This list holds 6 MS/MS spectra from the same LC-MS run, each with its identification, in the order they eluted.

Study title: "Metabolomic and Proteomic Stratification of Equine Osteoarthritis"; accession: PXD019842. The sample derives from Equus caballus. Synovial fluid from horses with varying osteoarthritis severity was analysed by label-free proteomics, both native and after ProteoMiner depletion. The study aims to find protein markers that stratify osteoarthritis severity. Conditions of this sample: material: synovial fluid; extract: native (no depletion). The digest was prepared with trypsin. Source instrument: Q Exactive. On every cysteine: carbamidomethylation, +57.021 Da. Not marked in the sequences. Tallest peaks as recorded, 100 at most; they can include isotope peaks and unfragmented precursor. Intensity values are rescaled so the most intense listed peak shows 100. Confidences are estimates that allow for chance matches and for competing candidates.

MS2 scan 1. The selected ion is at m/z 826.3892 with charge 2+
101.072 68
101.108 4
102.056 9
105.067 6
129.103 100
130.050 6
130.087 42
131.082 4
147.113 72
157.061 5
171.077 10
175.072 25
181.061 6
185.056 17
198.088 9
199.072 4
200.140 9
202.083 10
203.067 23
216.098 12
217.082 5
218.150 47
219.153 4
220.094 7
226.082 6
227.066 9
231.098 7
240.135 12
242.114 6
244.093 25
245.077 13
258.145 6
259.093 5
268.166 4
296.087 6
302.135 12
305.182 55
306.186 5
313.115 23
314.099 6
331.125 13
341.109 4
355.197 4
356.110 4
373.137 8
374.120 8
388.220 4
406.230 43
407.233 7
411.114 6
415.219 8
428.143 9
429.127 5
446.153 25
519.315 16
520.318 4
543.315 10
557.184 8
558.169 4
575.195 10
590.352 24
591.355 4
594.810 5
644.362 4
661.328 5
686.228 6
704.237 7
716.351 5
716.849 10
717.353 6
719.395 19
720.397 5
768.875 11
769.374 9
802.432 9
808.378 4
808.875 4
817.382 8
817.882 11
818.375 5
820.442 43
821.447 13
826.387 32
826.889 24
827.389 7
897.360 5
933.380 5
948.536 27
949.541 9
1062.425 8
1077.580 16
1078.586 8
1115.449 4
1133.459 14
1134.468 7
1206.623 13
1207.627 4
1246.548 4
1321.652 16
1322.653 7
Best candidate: DSQDEEKTEALTSAK
Estimated confidence: almost certain
Precursor mass error: +3.3 ppm
Ion assignments: 147.113 (y1); 218.150 (y2); 305.182 (y3); 406.230 (y4); 519.315 (y5); 590.352 (y6); 719.395 (y7); 820.442 (y8); 948.536 (y9); 1077.580 (y10); 1206.623 (y11); 1321.652 (y12); 661.328 (y12++); 768.875 (y14++); 203.067 (b2); 331.125 (b3); 446.153 (b4); 575.195 (b5); 704.237 (b6); 933.380 (b8); 1062.425 (b9); 1133.459 (b10); 1246.548 (b11); 129.103 (y1-H2O); 130.087 (y1-NH3); 200.140 (y2-H2O); 388.220 (y4-H2O); 802.432 (y8-H2O); 594.810 (y11-H2O++); 716.351 (y13-H2O++); 716.849 (y13-NH3++); 185.056 (b2-H2O); 313.115 (b3-H2O); 314.099 (b3-NH3); 428.143 (b4-H2O); 429.127 (b4-NH3); 557.184 (b5-H2O); 558.169 (b5-NH3); 686.228 (b6-H2O); 1115.449 (b10-H2O); 175.072 (a2); 817.382 (p-H2O++); 817.882 (p-NH3++); 826.387 (p++); 198.088 (int SQ-H2O); 216.098 (int SQ); 217.082 (int DE-CO); 227.066 (int DE-H2O); 231.098 (int TE); 240.135 (int EK-H2O); 244.093 (int QD); 245.077 (int DE); 258.145 (int EK); 259.093 (int EE); 302.135 (int TEA); 356.110 (int DEE-H2O); 373.137 (int QDE); 374.120 (int DEE); 415.219 (int TEAL); 101.072 (immonium Q); 101.108 (immonium K); 102.056 (immonium E); 219.153 (y2 M+1); 306.186 (y3 M+1); 407.233 (y4 M+1); 520.318 (y5 M+1); 591.355 (y6 M+1); 717.353 (y13-NH3++ M+1); 720.397 (y7 M+1); 769.374 (y14++ M+1); 821.447 (y8 M+1); 826.889 (p++ M+1); 827.389 (p++ M+2); 949.541 (y9 M+1); 1078.586 (y10 M+1); 1134.468 (b10 M+1); 1207.627 (y11 M+1); 1322.653 (y12 M+1)

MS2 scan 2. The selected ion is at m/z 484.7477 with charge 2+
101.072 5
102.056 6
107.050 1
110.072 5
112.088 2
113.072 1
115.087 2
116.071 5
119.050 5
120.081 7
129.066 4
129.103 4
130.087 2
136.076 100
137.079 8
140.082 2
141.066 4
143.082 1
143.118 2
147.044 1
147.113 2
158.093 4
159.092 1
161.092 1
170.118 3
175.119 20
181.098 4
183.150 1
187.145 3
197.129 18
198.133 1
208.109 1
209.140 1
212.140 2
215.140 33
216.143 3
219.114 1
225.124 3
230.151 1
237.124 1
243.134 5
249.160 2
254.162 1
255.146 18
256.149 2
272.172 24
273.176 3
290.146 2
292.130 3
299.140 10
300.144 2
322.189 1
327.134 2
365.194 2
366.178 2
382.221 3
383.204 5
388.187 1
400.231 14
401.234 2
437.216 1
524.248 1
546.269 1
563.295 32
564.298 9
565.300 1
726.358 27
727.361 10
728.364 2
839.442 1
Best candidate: ELYYQPR
Estimated confidence: almost certain
Precursor mass error: +4.7 ppm
Ion assignments: 175.119 (y1); 272.172 (y2); 400.231 (y3); 563.295 (y4); 726.358 (y5); 839.442 (y6); 243.134 (b2); 158.093 (y1-NH3); 254.162 (y2-H2O); 255.146 (y2-NH3); 382.221 (y3-H2O); 383.204 (y3-NH3); 546.269 (y4-NH3); 225.124 (b2-H2O); 388.187 (b3-H2O); 102.056 (a1); 215.140 (a2); 292.130 (int YQ); 299.140 (int YY-CO); 327.134 (int YY); 101.072 (immonium Q); 112.088 (immonium R-NH3); 136.076 (immonium Y); 137.079 (immonium Y M+1); 216.143 (a2 M+1); 256.149 (y2-NH3 M+1); 273.176 (y2 M+1); 300.144 (int YY-CO M+1); 401.234 (y3 M+1); 564.298 (y4 M+1); 565.300 (y4 M+2); 727.361 (y5 M+1); 728.364 (y5 M+2)

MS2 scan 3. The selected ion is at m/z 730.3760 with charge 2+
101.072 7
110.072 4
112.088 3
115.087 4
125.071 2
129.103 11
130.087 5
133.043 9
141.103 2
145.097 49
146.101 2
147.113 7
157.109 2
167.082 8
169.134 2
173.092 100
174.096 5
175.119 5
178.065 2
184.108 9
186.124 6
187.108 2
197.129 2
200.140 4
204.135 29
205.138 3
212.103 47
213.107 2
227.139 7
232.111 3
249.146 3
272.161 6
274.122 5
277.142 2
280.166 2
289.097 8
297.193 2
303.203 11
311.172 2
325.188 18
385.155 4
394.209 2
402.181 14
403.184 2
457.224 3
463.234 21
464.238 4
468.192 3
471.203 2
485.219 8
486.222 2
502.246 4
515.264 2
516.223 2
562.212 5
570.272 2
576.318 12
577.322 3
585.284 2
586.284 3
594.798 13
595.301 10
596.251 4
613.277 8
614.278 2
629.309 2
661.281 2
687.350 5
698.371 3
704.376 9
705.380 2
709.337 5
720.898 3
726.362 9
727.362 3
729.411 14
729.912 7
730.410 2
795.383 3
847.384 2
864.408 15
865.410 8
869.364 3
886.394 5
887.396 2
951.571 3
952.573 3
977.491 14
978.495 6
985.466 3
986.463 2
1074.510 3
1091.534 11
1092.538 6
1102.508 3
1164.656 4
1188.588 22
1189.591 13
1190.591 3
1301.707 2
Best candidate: TAVPNLCQLCVGK
Estimated confidence: almost certain
Precursor mass error: +3.5 ppm
Ion assignments: 147.113 (y1); 204.135 (y2); 303.203 (y3); 463.234 (y4); 576.318 (y5); 704.376 (y6); 864.408 (y7); 977.491 (y8); 1091.534 (y9); 1188.588 (y10); 594.798 (y10++); 173.092 (b2); 272.161 (b3); 129.103 (y1-H2O); 130.087 (y1-NH3); 186.124 (y2-H2O); 187.108 (y2-NH3); 687.350 (y6-NH3); 847.384 (y7-NH3); 1074.510 (y9-NH3); 586.284 (y10-NH3++); 145.097 (a2); 169.134 (int VP-CO); 184.108 (int PN-CO); 197.129 (int VP); 212.103 (int PN); 274.122 (int LC); 289.097 (int CQ); 311.172 (int VPN); 325.188 (int PNL); 402.181 (int LCQ); 485.219 (int PNLC); 515.264 (int LCQL); 516.223 (int NLCQ); 562.212 (int CQLC); 613.277 (int PNLCQ); 726.362 (int PNLCQL); 101.072 (immonium Q); 133.043 (immonium C(cam)); 146.101 (a2 M+1); 174.096 (b2 M+1); 205.138 (y2 M+1); 213.107 (int PN M+1); 403.184 (int LCQ M+1); 464.238 (y4 M+1); 486.222 (int PNLC M+1); 577.322 (y5 M+1); 595.301 (y10++ M+1); 614.278 (int PNLCQ M+1); 705.380 (y6 M+1); 727.362 (int PNLCQL M+1); 865.410 (y7 M+1); 978.495 (y8 M+1); 1092.538 (y9 M+1); 1189.591 (y10 M+1); 1190.591 (y10 M+2)

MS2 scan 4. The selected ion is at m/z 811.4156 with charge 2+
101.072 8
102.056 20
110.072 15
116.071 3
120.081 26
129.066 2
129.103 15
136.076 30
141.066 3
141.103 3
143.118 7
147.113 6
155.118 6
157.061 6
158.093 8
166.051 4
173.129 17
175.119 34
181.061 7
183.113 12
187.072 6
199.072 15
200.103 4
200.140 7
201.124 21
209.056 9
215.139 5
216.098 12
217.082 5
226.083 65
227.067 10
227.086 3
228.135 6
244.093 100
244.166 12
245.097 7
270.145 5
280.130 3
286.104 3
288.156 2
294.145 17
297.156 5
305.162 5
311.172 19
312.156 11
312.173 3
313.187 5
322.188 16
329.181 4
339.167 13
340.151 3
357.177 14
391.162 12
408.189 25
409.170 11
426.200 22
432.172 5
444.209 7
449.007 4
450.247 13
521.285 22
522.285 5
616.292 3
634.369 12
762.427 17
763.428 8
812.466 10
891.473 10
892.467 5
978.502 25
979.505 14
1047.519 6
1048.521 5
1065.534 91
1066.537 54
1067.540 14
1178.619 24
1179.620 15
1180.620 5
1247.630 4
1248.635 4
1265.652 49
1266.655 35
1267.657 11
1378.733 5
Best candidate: ENISISSEQLAQFR
Estimated confidence: almost certain
Precursor mass error: +3.6 ppm
Ion assignments: 175.119 (y1); 322.188 (y2); 450.247 (y3); 521.285 (y4); 634.369 (y5); 762.427 (y6); 891.473 (y7); 978.502 (y8); 1065.534 (y9); 1178.619 (y10); 1265.652 (y11); 1378.733 (y12); 244.093 (b2); 357.177 (b3); 444.209 (b4); 158.093 (y1-NH3); 305.162 (y2-NH3); 1047.519 (y9-H2O); 1247.630 (y11-H2O); 1248.635 (y11-NH3); 226.083 (b2-H2O); 227.067 (b2-NH3); 339.167 (b3-H2O); 340.151 (b3-NH3); 426.200 (b4-H2O); 102.056 (a1); 216.098 (a2); 329.181 (a3); 173.129 (int IS-CO); 183.113 (int IS-H2O); 199.072 (int SE-H2O); 200.103 (int AQ); 200.140 (int NI-CO); 201.124 (int IS); 217.082 (int SE); 228.135 (int NI); 270.145 (int SIS-H2O); 288.156 (int SIS); 313.187 (int QLA); 432.172 (int SSEQ); 101.072 (immonium Q); 120.081 (immonium F); 227.086 (b2-H2O M+1); 245.097 (b2 M+1); 522.285 (y4 M+1); 763.428 (y6 M+1); 979.505 (y8 M+1); 1048.521 (y9-H2O M+1); 1066.537 (y9 M+1); 1067.540 (y9 M+2); 1179.620 (y10 M+1); 1180.620 (y10 M+2); 1266.655 (y11 M+1); 1267.657 (y11 M+2)

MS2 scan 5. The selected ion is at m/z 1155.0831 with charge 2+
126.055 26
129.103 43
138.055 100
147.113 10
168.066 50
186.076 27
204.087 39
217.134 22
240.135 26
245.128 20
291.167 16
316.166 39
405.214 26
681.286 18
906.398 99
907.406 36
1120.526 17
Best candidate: EKFPFALEVQTLPQTCEGSK
Estimated confidence: highly likely
Precursor mass error: +4.6 ppm
Ion assignments: 147.113 (y1); 291.167 (y3); 681.286 (y6); 906.398 (y8); 1120.526 (y10); 405.214 (b3); 129.103 (y1-H2O); 240.135 (b2-H2O); 316.166 (int PFA); 907.406 (y8 M+1)

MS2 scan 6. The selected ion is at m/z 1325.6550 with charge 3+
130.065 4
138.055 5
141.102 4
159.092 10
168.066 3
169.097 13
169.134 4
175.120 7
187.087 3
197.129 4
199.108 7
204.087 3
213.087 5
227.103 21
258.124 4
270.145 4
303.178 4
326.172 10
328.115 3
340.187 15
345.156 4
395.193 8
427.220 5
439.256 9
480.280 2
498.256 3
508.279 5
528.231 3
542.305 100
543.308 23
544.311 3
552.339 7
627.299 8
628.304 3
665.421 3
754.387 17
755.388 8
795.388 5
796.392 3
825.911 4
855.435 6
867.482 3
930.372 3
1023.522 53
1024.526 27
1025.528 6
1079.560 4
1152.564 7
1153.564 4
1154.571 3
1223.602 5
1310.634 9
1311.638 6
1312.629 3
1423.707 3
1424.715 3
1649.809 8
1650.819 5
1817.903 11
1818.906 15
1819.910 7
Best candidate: AWSWSGDSAPVELLLSDETLPAPELSAEPATPDPAAGAR
Estimated confidence: highly likely
Precursor mass error: +5.3 ppm
Ion assignments: 175.120 (y1); 303.178 (y3); 542.305 (y6); 754.387 (y8); 855.435 (y9); 1023.522 (y11); 1152.564 (y12); 1223.602 (y13); 1310.634 (y14); 1423.707 (y15); 1649.809 (y17); 1817.903 (y19); 258.124 (b2); 345.156 (b3); 930.372 (b9-H2O); 141.102 (int AP-CO); 169.097 (int AP); 169.134 (int PV-CO); 197.129 (int PV); 199.108 (int TP); 213.087 (int PD); 227.103 (int PE); 270.145 (int PAT); 326.172 (int PVE); 340.187 (int PEL); 395.193 (int PAPE); 427.220 (int PELS); 439.256 (int PVEL); 498.256 (int PELSA); 508.279 (int PAPEL); 552.339 (int PVELL); 627.299 (int PELSAE); 665.421 (int PVELLL); 159.092 (immonium W); 543.308 (y6 M+1); 544.311 (y6 M+2); 628.304 (int PELSAE M+1); 755.388 (y8 M+1); 1024.526 (y11 M+1); 1025.528 (y11 M+2); 1153.564 (y12 M+1); 1154.571 (y12 M+2); 1311.638 (y14 M+1); 1424.715 (y15 M+1); 1650.819 (y17 M+1); 1818.906 (y19 M+1); 1819.910 (y19 M+2)